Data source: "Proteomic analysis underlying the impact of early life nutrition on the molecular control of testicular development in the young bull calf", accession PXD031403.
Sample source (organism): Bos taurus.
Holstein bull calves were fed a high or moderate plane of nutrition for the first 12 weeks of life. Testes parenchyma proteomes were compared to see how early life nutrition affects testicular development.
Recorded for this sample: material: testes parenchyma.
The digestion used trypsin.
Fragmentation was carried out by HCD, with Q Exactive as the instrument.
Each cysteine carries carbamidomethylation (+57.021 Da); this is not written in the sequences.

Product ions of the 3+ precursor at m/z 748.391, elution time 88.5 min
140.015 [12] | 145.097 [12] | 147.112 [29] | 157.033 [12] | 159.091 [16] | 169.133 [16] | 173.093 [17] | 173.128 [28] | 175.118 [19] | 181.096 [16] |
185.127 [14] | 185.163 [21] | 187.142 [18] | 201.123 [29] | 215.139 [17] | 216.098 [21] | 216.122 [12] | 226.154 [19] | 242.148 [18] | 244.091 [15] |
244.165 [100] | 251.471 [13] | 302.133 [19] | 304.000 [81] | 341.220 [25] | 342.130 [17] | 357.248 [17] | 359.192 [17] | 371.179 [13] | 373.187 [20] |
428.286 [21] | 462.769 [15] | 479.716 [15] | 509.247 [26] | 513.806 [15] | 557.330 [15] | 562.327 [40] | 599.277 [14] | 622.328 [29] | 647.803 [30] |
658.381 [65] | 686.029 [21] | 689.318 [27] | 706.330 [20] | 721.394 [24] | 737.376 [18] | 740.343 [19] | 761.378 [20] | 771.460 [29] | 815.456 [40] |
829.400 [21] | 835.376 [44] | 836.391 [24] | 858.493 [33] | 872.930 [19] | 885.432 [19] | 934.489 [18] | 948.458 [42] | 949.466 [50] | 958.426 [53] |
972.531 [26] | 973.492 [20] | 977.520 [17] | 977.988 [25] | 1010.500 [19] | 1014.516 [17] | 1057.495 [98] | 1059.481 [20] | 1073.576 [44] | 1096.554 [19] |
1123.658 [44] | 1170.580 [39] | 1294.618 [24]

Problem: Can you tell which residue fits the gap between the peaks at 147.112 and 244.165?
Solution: Difference 97.053, in line with proline (P) (residue mass 97.053).

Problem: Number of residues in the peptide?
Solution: Number of residues: 20.

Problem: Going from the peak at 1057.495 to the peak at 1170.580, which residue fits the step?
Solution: gap=113.085; residue=leucine or isoleucine (L/I); residue mass=113.084

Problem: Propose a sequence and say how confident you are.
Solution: ATYQEHVEVITNSLTEALPK 99%

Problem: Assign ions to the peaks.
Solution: {"145.097": "a2", "147.112": "y1", "173.093": "b2", "226.154": "y2-H2O", "244.165": "y2", "302.133": "int TEA", "357.248": "y3", "428.286": "y4", "479.716": "b8^2+", "557.330": "y5", "658.381": "y6", "771.460": "y7", "858.493": "y8", "958.426": "b8", "972.531": "y9", "1057.495": "b9", "1073.576": "y10", "1170.580": "b10"}

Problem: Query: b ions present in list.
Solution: b2, b8, b9 and b10.

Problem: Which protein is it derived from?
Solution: Outer kinetochore KNL1 complex subunit ZWINT (ZWINT, Q2TBH8), residues 101 to 120 (other genes whose proteins hold it: 1).

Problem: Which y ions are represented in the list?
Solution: y1, y2, y3, y4, y5, y6, y7, y8, y9 and y10.